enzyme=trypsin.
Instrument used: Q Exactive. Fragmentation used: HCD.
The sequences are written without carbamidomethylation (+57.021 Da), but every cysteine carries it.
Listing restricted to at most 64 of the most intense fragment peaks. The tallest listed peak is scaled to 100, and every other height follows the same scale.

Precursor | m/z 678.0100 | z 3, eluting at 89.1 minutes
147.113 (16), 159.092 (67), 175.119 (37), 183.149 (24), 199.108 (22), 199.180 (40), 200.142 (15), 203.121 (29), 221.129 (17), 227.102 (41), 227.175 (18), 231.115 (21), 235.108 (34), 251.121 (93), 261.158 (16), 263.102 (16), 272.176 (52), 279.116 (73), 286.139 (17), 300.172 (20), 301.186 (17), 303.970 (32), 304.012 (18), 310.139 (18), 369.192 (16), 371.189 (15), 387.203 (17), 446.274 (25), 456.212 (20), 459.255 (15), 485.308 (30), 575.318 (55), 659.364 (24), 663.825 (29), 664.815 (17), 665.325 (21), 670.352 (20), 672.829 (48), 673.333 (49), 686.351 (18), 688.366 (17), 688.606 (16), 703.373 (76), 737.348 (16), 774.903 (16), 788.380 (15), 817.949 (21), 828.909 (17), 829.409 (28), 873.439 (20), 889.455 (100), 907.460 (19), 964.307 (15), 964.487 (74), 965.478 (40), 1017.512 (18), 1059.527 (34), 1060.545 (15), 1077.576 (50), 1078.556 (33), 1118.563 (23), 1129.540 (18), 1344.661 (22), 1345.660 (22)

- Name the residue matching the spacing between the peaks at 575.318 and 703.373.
  The residue mass of glutamine (Q) is 128.059, which matches the gap of 128.055.

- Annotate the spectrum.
  175.119 = y1 +R | 446.274 = y4 +SLA | 575.318 = y5 +E | 703.373 = y6 +Q | 889.455 = y7 +W | 1017.512 = y8 +Q | 1118.563 = y9 +T | 1344.661 = y11 +PE | 672.829 = y11^2+ | 300.172 = b2 +WL | 387.203 = b3 +S | 688.366 = b6 +TSI | 686.351 = y6-NH3 | 663.825 = y11-H2O^2+ | 369.192 = b3-H2O | 670.352 = b6-H2O | 272.176 = a2 | 456.212 = PETQ internal | 159.092 = imm. W | 673.333 = y11^2+ isotope | 1345.660 = y11 isotope

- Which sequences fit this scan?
  WLSTSIPETQWQESLAR (99%)

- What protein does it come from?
  Fatty acid synthase (FASN, Q71SP7), residues 712 to 728.

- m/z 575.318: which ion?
  The peak at m/z 575.318 belongs to y5, i.e. the last 5 residues (ESLAR), charge 1+.